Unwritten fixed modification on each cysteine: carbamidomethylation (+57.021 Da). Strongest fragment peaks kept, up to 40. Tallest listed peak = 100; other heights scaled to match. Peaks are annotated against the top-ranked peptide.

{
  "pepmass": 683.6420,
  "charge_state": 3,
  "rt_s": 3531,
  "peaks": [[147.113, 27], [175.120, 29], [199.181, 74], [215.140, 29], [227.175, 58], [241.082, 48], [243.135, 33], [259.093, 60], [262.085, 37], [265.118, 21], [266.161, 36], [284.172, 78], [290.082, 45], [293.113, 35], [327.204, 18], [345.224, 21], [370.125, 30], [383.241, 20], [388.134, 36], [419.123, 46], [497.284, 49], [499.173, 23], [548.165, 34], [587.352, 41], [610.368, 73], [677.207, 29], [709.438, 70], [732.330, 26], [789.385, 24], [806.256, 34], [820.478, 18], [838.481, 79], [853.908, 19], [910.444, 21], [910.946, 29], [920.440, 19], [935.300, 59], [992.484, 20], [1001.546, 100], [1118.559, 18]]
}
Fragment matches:
147.11 y1
284.17 y2
383.24 y3
497.28 y4
610.37 y5
709.44 y6
838.48 y7
1001.55 y8
290.08 b2
419.12 b3
548.17 b4
677.21 b5
806.26 b6
935.30 b7
266.16 y2-H2O
262.09 a2
215.14 internal-EI-CO
241.08 internal-EE-H2O
243.14 internal-EI
259.09 internal-EE
265.12 internal-YE-CO
293.11 internal-YE
327.20 internal-VIN
370.13 internal-EEE-H2O
388.13 internal-EEE
Candidate peptides:
- CEEEEEEIYEVINVHK	very high
Chemical formula: C87H133N21O34S | Share of listed intensity explained: 72% | Bond coverage: 14 of 15 | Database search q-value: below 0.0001 | Source protein: RE28319p (FipoQ, Q8IGU5) | Protein positions: 240-255 | Taxon: Drosophila melanogaster | Observed mass: 2047.904 Da

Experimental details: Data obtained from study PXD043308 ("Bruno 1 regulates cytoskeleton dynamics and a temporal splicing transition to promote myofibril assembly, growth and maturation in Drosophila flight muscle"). Sample origin: Drosophila melanogaster. Protease used: trypsin. MS2 spectra: HCD, acquired on Q Exactive HF.